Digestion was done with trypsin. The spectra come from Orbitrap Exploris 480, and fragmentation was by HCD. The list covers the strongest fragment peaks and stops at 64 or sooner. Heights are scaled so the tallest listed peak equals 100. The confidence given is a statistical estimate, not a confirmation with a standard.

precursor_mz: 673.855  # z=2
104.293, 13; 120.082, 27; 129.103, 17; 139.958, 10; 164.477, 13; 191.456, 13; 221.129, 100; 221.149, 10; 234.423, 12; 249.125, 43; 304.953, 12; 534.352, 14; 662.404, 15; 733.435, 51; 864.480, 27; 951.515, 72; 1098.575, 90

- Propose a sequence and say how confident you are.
  TFFSMAQVIFR
Estimated confidence: 0.99

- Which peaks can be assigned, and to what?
  662.404 y5, 733.435 y6, 864.480 y7, 951.515 y8, 1098.575 y9, 249.125 b2, 221.129 a2, 120.082 F immonium

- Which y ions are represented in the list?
  y5, y6, y7, y8 and y9.

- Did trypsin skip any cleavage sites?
  Missed sites: 0.

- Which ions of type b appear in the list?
  b2.